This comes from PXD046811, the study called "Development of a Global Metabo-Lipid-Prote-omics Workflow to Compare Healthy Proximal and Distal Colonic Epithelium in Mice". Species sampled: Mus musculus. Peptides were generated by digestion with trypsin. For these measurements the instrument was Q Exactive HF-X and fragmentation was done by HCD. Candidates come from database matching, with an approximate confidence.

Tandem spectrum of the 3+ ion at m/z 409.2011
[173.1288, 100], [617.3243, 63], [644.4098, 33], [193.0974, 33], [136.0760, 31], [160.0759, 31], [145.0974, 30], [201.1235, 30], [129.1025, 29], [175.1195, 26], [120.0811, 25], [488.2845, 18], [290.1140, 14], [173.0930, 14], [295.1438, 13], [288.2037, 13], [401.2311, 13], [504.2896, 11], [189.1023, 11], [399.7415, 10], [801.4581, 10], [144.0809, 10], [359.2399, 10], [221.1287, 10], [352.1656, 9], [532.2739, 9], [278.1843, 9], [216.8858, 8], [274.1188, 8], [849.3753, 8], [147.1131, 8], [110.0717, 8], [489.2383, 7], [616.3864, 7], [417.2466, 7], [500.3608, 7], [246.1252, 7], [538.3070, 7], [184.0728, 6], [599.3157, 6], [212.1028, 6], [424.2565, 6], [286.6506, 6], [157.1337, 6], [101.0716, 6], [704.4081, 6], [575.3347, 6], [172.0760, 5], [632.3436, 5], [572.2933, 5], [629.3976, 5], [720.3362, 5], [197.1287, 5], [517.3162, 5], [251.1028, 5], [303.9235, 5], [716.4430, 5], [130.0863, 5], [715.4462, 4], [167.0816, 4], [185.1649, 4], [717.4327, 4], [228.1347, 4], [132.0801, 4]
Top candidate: TFKEGMDELR
Match confidence: very likely
Modified residues: none
Chemical formula: C52H84N14O18S
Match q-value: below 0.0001
Protein: Coiled-coil domain-containing protein 186 (Ccdc186, Q8C9S4)
Location: 509-518
Taxon: Mus musculus
Measured neutral mass: 1224.581 Da
Order not fixed by the main ion series: T1-F2, G5-M6
Assigned peaks:
- Imm-F, 120.08
- y1, 175.12
- a2, 221.13
- y2, 288.20
- y3, 417.25
- y8++, 489.24
- y4, 532.27
- y6, 720.34
- y7, 849.38